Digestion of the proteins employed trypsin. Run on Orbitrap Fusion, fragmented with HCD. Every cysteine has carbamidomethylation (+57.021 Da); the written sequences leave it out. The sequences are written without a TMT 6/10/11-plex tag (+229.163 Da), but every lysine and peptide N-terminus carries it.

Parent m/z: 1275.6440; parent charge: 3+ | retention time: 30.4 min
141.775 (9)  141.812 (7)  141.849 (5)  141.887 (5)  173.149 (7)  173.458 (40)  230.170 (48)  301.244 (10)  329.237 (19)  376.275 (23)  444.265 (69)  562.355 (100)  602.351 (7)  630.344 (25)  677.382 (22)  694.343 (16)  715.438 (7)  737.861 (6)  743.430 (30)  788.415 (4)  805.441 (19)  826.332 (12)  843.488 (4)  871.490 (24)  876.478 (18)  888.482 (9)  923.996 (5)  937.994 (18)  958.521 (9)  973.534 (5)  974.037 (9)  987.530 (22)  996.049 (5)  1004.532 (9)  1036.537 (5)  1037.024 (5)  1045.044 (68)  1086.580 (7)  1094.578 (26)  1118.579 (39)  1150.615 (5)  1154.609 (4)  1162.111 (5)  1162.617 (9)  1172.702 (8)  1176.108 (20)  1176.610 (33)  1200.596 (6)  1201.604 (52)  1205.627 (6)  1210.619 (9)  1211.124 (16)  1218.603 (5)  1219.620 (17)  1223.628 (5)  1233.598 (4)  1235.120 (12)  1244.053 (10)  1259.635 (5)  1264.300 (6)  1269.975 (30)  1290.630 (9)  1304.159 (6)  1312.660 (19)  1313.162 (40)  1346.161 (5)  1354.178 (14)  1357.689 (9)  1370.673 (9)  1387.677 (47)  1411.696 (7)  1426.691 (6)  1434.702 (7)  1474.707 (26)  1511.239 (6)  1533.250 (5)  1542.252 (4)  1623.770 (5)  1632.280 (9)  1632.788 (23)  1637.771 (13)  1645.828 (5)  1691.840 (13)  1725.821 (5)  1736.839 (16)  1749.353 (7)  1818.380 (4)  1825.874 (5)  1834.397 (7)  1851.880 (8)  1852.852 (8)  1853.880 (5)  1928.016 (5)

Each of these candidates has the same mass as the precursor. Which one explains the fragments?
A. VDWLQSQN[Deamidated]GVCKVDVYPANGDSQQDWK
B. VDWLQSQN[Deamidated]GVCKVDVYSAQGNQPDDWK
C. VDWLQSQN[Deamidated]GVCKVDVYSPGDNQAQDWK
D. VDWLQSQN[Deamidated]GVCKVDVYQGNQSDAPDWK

Answer C: VDWLQSQN[Deamidated]GVCKVDVYSPGDNQAQDWK.

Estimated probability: 99%
Peak assignments:
376.275: y1+
562.355: y2+
677.382: y3+
805.441: y4+
876.478: y5+
1004.532: y6+
1118.579: y7+
1233.598: y8+
1290.630: y9+
1387.677: y10+
694.343: y10++
1474.707: y11+
737.861: y11++
1637.771: y12+
1736.839: y13+
1851.880: y14+
1154.609: y16++
1312.660: y19++
329.237: b1+
444.265: b2+
630.344: b3+
743.430: b4+
871.490: b5+
958.521: b6+
1086.580: b7+
1201.604: b8+
1357.689: b10+
937.994: b12++
987.530: b13++
1045.044: b14++
1094.578: b15++
1176.108: b16++
1219.620: b17++
1354.178: b20++
1632.280: b25++
788.415: y4-NH3+
1304.159: y19-NH3++
1533.250: y23-NH3++
1036.537: b14-NH3++
1210.619: b17-H2O++
1211.124: b17-NH3++
1259.635: b18-NH3++
1623.770: b25-NH3++
301.244: a1+
602.351: a3+
715.438: a4+
843.488: a5+
1269.975: precursor-NH3+++
230.170: whole tag
1176.610: b16++ 13C
1313.162: y19++ 13C
1632.788: b25++ 13C